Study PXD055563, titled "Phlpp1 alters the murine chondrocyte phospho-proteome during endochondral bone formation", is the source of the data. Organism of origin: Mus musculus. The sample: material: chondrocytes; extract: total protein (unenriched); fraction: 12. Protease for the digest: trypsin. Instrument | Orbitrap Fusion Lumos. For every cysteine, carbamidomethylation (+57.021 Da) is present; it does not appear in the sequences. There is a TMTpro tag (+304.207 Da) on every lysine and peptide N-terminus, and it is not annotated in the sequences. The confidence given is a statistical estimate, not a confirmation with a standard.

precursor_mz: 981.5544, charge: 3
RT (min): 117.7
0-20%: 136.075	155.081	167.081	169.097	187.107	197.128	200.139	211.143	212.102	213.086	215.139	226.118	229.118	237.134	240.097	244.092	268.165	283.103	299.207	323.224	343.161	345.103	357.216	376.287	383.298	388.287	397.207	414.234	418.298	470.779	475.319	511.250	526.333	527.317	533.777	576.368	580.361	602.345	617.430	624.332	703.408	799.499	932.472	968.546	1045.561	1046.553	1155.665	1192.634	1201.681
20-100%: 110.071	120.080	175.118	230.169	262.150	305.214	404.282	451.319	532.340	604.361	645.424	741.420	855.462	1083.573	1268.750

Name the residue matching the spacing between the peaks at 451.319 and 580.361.
Peak-to-peak difference 129.042; matches glutamate (E), residue mass 129.043.

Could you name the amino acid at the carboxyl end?
K, lysine.

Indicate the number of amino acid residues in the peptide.
Length: 21 residues.

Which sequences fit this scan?
1) VQIPGLENLHVFVPDSLAEEK: 0.99

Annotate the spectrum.
110.071 is H immonium, 645.424 is b(3)+, 532.340 is b(2)+, 451.319 is y(1)+, 305.214 is tag ion, 120.080 is F immonium, 1268.750 is b(9)+, 404.282 is b(1)+, 1155.665 is b(8)+, 397.207 is internal PGLE, 511.250 is internal PGLEN, 799.499 is b(5)+, 617.430 is a(3)+, 376.287 is a(1)+, 580.361 is y(2)+, 624.332 is internal PGLENL, 1192.634 is y(8)+, 703.408 is b(10)++, 268.165 is internal IPG